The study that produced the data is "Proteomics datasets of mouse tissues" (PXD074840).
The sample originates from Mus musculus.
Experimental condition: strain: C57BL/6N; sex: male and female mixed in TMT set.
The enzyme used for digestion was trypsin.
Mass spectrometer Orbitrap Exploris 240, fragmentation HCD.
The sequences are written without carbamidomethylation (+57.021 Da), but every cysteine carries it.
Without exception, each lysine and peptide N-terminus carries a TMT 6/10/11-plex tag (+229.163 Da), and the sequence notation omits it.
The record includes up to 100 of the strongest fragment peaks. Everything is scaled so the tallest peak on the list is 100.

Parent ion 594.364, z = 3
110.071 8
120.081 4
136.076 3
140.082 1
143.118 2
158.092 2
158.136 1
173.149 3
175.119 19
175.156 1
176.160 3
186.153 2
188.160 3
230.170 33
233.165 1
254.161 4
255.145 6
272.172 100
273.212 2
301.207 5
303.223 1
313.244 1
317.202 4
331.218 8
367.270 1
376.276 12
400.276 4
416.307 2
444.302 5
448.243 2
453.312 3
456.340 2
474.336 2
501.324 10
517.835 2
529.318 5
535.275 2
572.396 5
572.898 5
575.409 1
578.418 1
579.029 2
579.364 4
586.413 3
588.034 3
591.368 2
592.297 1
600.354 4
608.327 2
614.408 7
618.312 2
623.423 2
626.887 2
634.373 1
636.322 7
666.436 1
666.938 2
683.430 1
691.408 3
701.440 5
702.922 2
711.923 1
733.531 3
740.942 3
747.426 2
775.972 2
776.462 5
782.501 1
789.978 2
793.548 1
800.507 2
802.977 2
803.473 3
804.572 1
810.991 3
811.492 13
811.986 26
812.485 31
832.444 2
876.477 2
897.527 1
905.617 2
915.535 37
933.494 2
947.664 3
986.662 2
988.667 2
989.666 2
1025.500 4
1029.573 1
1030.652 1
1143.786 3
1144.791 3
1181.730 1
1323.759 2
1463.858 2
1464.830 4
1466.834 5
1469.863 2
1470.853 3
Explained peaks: 120.081 -> immonium F, 230.170 -> intact tag, 273.212 -> a1, 301.207 -> b1, 367.270 -> y2^2+, 376.276 -> y1, 400.276 -> b2, 453.312 -> y4^2+, 501.324 -> a3, 517.835 -> y5^2+, 529.318 -> b3, 591.368 -> y6^2+, 600.354 -> b4, 626.887 -> y7^2+, 691.408 -> y8^2+, 733.531 -> y2, 740.942 -> y9^2+, 747.426 -> b5, 804.572 -> y3, 905.617 -> y4, 1181.730 -> y6, 1463.858 -> y9-NH3
Peptide candidates:
#1 AVEAFETAKK: 99%
Bonds covered: 9 of 9 | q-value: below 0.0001 | Protein: Sorbitol dehydrogenase (Sord, Q64442) | Species: Mus musculus | Precursor neutral mass: 1780.070 Da | Residues the ladder does not order: none